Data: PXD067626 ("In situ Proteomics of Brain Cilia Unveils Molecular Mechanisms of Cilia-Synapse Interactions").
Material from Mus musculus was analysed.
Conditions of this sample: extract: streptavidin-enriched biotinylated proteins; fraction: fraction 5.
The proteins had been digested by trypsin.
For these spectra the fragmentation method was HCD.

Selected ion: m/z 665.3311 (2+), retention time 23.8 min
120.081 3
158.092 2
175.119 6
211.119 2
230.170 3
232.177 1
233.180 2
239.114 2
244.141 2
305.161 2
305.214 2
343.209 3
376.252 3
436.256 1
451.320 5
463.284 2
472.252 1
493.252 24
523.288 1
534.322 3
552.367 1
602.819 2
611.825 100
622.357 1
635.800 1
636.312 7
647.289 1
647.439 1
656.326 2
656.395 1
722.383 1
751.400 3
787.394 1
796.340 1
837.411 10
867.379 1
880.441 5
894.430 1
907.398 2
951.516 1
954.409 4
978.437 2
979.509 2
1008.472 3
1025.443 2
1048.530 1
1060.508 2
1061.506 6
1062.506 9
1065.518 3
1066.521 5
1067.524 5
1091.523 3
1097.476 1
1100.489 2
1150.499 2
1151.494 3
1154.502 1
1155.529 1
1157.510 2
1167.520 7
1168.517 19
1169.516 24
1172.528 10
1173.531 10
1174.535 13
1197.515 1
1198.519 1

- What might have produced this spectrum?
  [TMTpro]-ASAMGDGNFR (0.99)

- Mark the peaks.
  * 493.252 = y4+
* 837.411 = b6+
* 175.119 = y1+
* 954.409 = y9+
* 376.252 = b1+
* 534.322 = b3+
* 120.081 = imm. F
* 1008.472 = b8+
* 158.092 = y1-NH3+
* 305.161 = y2-NH3+
* 305.214 = whole tag
* 656.326 = parent-H2O++
* 463.284 = b2+
* 796.340 = y7+
* 894.430 = b7+
* 867.379 = y8+
* 647.289 = y6-H2O+
* 722.383 = b5+

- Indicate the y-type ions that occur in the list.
  y1, y4, y7, y8 and y9.

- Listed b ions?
  b1, b2, b3, b5, b6, b7 and b8.